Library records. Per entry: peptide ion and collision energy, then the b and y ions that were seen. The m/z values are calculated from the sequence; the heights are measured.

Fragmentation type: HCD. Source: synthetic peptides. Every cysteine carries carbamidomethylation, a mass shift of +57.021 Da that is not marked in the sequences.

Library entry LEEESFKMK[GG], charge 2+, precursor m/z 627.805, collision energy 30
```text
243.134 999 [b2]
261.156 290 [y1]
372.177 220 [b3]
392.196 340 [y2]
497.731 110 [b8^2]
501.219 50 [b4]
506.742 30 [y7^2]
520.291 390 [y3]
667.360 270 [y4]
735.320 30 [b6]
754.392 639 [y5]
883.434 460 [y6]
994.455 300 [b8]
1012.477 849 [y7]
1141.519 210 [y8]
```

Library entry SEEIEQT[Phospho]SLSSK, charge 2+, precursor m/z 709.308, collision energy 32
```text
147.113 220 [y1]
217.082 959 [b2]
234.145 120 [y2]
321.177 250 [y3]
346.124 999 [b3]
434.261 90 [y4]
459.209 120 [b4]
830.366 110 [y7]
959.408 270 [y8]
1072.492 340 [y9]
1201.535 140 [y10]
```

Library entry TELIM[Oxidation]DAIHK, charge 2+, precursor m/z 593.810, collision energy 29
```text
147.113 150 [y1]
231.098 999 [b2]
284.172 260 [y2]
344.182 569 [b3]
365.681 50 [y6^2]
397.256 60 [y3]
422.223 130 [y7^2]
457.266 60 [b4]
468.293 90 [y4]
478.765 599 [y8^2]
543.287 100 [y9^2]
583.320 140 [y5]
719.328 10 [b6]
730.355 609 [y6]
790.365 60 [b7]
843.439 529 [y7]
903.449 30 [b8]
956.523 539 [y8]
1040.508 80 [b9]
1085.566 20 [y9]
```

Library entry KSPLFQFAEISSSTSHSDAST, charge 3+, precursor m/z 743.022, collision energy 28
```text
120.066 769 [y1]
157.097 20 [b3^2]
207.098 450 [y2]
216.134 140 [b2]
287.173 20 [b5^2]
351.203 110 [b6^2]
424.737 120 [b7^2]
426.271 120 [b4]
460.255 180 [b8^2]
480.194 30 [y5]
524.777 370 [b9^2]
573.340 180 [b5]
581.319 160 [b10^2]
590.260 20 [y12^2]
617.253 90 [y6]
624.835 190 [b11^2]
701.398 330 [b6]
805.332 130 [y8]
848.466 260 [b7]
892.364 220 [y9]
917.952 50 [b17^2]
919.504 250 [b8]
975.466 410 [b18^2]
979.396 280 [y10]
1010.984 779 [b19^2]
1048.546 999 [b9]
1054.500 280 [b20^2]
1066.428 450 [y11]
1161.630 190 [b10]
1179.512 70 [y12]
1248.662 30 [b11]
1335.694 20 [b12]
```

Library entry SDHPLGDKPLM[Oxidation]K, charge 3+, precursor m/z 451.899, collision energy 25
```text
147.113 94 [y1]
203.066 156 [b2]
252.646 281 [y4^2]
294.148 62 [y2]
316.694 156 [y5^2]
340.125 406 [b3]
407.232 62 [y3]
425.706 62 [b8^2]
459.260 62 [y8^2]
504.285 656 [y4]
507.786 999 [y9^2]
530.775 62 [b10^2]
550.262 62 [b5]
576.316 375 [y10^2]
604.292 62 [b11^2]
607.283 62 [b6]
632.380 31 [y5]
633.829 31 [y11^2]
722.310 312 [b7]
804.428 94 [y7]
850.405 62 [b8]
```

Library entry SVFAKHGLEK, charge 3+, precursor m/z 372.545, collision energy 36
```text
147.113 599 [y1]
187.108 260 [b2]
276.155 250 [y2]
292.164 170 [y5^2]
334.176 10 [b3]
356.211 110 [y6^2]
389.239 160 [y3]
391.730 120 [y7^2]
446.261 829 [y4]
465.264 90 [y8^2]
583.320 999 [y5]
711.415 270 [y6]
782.452 210 [y7]
```

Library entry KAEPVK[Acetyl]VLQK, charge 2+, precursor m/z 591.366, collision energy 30
```text
147.113 190 [y1]
200.139 140 [b2]
275.171 130 [y2]
329.182 370 [b3]
348.208 90 [b6^2]
388.255 120 [y3]
397.742 60 [b7^2]
427.279 90 [y7^2]
454.284 20 [b8^2]
487.324 130 [y4]
525.303 50 [b5]
657.429 130 [y5]
695.409 100 [b6]
756.498 50 [y6]
794.477 210 [b7]
853.551 999 [y7]
907.561 270 [b8]
982.593 320 [y8]
1035.620 140 [b9]
1053.630 450 [y9]
```